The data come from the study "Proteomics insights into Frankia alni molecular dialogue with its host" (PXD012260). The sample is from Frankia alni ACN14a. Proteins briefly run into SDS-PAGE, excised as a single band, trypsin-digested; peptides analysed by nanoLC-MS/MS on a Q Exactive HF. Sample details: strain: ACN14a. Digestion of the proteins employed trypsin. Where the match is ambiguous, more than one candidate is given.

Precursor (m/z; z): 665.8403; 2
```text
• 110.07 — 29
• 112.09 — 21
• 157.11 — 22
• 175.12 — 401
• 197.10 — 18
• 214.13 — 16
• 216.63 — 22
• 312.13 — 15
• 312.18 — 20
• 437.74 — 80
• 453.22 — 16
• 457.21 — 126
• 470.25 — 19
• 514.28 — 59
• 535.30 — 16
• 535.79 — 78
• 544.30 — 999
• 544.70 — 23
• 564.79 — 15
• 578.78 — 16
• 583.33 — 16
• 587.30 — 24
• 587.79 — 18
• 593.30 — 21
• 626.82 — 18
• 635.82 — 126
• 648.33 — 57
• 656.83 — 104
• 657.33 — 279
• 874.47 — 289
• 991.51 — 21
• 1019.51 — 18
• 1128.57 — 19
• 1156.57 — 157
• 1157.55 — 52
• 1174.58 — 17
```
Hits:
* GADGRPGHLSAHR (confident)
Mods: none
Molecular formula: C54H87N23O17
Monoisotopic mass: 1329.6650 Da
Error: +0.8 ppm
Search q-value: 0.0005
From protein: Methyltransferase (FRAAL5015, Q0RFT6)
Observed mass: 1329.666 Da
Order taken from the database: G1-D3, G4-R5, P6-H8, S10-A11
Peaks accounted for: imm H 110.07, imm R-NH3 112.09, y1-H2O 157.11, y1 175.12, GR internal 214.13, y2 312.18, y8++ 437.74, y4-NH3 453.22, b5 457.21, y4 470.25, y10-H2O++ 535.30, y10-NH3++ 535.79, y10++ 544.30, b12++ 578.78, y5 583.33, y11-NH3++ 593.30, parent-H2O++ 656.83, parent-NH3++ 657.33, y8 874.47, a11 991.51, b11 1019.51, a12 1128.57, b12 1156.57